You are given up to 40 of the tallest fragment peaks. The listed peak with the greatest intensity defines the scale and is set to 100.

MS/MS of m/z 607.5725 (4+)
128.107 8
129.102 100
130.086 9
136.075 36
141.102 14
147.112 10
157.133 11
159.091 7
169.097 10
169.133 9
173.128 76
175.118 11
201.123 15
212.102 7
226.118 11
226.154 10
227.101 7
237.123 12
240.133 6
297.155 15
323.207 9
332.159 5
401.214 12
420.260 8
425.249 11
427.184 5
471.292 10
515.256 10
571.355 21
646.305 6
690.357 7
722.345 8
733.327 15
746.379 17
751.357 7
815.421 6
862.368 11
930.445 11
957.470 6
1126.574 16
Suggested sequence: TVPAQKAQKWYPVDDEPQAKK (strong, 90%)
Mods: none
Molecular formula: C110H171N29O33
Explained intensity: 59%
Backbone bonds with an ion: 7 of 20
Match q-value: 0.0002
Precursor neutral mass: 2426.261 Da
Peak assignments: y1-H2O at 129.102 | y1-NH3 at 130.086 | Y immonium at 136.075 | y1 at 147.112 | W immonium at 159.091 | a2 at 173.128 | b2 at 201.123 | int PAQ at 297.155 | int PAQK at 425.249 | int PVDD at 427.184 | y9 2+ at 515.256 | y5 at 571.355 | y7 at 815.421 | y8 at 930.445 | y10 at 1126.574

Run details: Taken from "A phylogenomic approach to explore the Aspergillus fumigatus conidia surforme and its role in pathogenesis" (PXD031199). Sample details: material: conidial surface peptides (trypsin shaving); medium: potato dextrose agar. Enzyme used for proteolysis: trypsin. What were the spectra measured on? Q Exactive HF.